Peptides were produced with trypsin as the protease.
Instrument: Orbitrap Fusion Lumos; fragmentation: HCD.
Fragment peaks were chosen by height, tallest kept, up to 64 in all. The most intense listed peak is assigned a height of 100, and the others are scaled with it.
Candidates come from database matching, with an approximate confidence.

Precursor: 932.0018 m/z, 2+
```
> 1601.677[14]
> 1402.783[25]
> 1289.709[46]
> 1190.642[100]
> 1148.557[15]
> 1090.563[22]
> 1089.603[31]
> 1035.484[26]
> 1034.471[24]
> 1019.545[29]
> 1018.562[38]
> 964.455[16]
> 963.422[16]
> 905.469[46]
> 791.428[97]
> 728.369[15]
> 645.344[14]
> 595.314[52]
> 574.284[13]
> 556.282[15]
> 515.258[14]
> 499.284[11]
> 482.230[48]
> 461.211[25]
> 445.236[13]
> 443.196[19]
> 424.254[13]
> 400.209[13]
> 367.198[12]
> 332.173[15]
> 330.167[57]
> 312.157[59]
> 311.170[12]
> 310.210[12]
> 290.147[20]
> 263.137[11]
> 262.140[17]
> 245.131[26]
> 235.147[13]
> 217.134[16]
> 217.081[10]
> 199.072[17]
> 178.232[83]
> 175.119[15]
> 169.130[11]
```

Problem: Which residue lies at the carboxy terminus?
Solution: Lysine, K.

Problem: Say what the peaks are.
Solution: y2 at 262.140, y4 at 482.230, y5 at 595.314, y7 at 791.428, y8 at 905.469, y9 at 1018.562, y10 at 1089.603, y11 at 1190.642, y12 at 1289.709, y13 at 1402.783, b2 at 217.081, b3 at 330.167, b4 at 461.211, b5 at 574.284, b2-H2O at 199.072, b3-H2O at 312.157, b4-H2O at 443.196, b5-H2O at 556.282, internal-LM at 245.131, internal-PVI at 310.210, internal-NPV at 311.170, internal-LNPV at 424.254

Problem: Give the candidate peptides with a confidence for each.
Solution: ESLMLVTALNPVIGYDK
P(correct): 0.99